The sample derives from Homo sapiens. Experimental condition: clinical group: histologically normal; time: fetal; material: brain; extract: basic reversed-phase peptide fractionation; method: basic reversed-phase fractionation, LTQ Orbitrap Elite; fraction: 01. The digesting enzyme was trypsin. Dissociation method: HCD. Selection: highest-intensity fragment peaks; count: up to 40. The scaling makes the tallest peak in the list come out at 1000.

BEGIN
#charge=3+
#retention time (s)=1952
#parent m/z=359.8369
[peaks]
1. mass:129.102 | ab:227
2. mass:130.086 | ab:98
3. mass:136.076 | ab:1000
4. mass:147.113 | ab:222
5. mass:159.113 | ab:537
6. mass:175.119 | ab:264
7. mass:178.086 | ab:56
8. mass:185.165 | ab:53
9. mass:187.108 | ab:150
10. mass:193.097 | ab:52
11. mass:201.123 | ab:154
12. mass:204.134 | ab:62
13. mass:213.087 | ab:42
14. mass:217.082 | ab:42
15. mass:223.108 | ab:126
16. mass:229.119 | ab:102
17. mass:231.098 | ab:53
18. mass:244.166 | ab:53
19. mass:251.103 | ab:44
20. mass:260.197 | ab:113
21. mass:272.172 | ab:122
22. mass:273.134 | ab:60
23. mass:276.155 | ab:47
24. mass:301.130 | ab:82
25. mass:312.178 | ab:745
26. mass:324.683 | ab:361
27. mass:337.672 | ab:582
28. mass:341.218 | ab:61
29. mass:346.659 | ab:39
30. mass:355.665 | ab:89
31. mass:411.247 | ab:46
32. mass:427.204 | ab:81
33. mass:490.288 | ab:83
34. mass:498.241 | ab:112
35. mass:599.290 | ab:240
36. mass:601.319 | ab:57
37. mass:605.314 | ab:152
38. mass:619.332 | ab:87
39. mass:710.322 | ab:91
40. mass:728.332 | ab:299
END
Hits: {"YSVQ[Deamidated]TADHR": 0.99}
Modified residues: deamidation on Q4
Matched intensity: 60%
Bonds covered: 7 of 8
Source protein: Fascin (FSCN1, Q16658)
Species: Homo sapiens
Measured neutral mass: 1076.489 Da
Peak labels: imm Y (136.08); y2 (312.18); int SV-CO (159.11); y6 (728.33); y1 (175.12); y5 (599.29); int VQ[Deamidated]-CO (201.12); int SV (187.11); a2 (223.11); y4 (498.24); int VQ[Deamidated] (229.12); y6-H2O (710.32); y6-H2O^2 (355.67); y3 (427.20); int Q[Deamidated]T (231.10); b2 (251.10); int Q[Deamidated]T-H2O (213.09)